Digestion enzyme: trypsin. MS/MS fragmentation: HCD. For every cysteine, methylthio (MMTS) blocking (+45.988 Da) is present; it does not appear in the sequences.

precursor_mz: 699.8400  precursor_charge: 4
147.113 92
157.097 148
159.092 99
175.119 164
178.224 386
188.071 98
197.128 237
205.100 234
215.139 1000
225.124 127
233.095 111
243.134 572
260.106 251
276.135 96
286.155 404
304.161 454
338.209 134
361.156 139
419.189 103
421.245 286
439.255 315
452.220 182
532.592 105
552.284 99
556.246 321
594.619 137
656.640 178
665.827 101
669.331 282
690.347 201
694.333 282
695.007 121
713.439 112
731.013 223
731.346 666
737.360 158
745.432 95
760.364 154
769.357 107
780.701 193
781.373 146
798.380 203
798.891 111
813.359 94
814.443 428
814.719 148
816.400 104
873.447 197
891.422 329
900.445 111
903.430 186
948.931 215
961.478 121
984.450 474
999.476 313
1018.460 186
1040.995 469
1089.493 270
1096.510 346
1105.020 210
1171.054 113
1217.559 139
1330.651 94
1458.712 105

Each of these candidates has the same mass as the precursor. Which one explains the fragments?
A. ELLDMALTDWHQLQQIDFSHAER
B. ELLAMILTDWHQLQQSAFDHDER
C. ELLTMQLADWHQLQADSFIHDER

C, i.e. ELLTMQLADWHQLQADSFIHDER. In terms of matched b and y ions, the counts are 3 for A, 5 for B and 26 for C.

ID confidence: high, 99%
Marked peaks:
- 159.092: imm. W
- 175.119: y1
- 205.100: internal TM-CO
- 215.139: a2
- 225.124: b2-H2O
- 233.095: internal TM
- 243.134: b2
- 260.106: internal MQ
- 286.155: y2-H2O
- 304.161: y2
- 338.209: b3-H2O
- 361.156: internal TMQ
- 419.189: y3
- 439.255: b4-H2O
- 452.220: y7(2+)
- 532.592: y13(3+)
- 556.246: y4
- 594.619: y14(3+)
- 656.640: y16(3+)
- 665.827: y11(2+)
- 669.331: y5
- 694.333: y17(3+)
- 780.701: y19(3+)
- 798.380: y13(2+)
- 816.400: y6
- 891.422: y14(2+)
- 903.430: y7
- 948.931: y15(2+)
- 984.450: y16(2+)
- 1018.460: y8
- 1040.995: y17(2+)
- 1089.493: y9
- 1096.510: y18-NH3(2+)
- 1105.020: y18(2+)
- 1217.559: y10
- 1330.651: y11
- 1458.712: y12